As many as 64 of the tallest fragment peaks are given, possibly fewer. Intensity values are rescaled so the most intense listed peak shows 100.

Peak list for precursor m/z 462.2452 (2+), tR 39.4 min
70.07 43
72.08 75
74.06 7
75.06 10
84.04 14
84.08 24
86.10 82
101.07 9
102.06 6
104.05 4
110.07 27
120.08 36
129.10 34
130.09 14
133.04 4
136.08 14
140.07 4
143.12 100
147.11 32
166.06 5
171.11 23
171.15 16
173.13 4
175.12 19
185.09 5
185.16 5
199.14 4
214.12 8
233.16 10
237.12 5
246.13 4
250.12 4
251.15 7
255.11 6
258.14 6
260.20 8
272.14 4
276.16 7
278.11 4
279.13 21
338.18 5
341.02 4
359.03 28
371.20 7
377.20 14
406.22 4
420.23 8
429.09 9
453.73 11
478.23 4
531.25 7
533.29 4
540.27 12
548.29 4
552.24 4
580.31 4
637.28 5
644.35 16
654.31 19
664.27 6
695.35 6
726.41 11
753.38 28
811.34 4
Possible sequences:
- GIVNYTEK 0.99
Modifications: none; Precursor error: -0.2 ppm; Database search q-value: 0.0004; Order not shown by the fragments: G1-I2
Interpreted peaks:
72.08	imm. V
74.06	imm. T
84.04	imm. E-H2O
84.08	imm. K-NH3
86.10	imm. L/I
102.06	imm. E
129.10	y1-H2O
130.09	y1-NH3
136.08	imm. Y
143.12	a2
147.11	y1
171.11	b2
214.12	int(VN)
250.12	int(NY-CO)
258.14	y2-H2O
276.16	y2
278.11	int(NY)
377.20	y3
453.73	precursor-NH3²⁺
478.23	int(VNYT)
540.27	y4
637.28	y5-NH3
654.31	y5
753.38	y6

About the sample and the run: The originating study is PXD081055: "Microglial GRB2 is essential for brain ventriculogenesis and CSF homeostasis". The sample is from Mus musculus. Experimental condition: material: whole brain; genotype: microglia-specific Grb2 knockout (Cx3cr1-Cre Grb2 fl/fl); health: hydrocephalus. The proteins were cleaved with trypsin. The fragmentation method was HCD, and the measurements were made on Q Exactive Plus.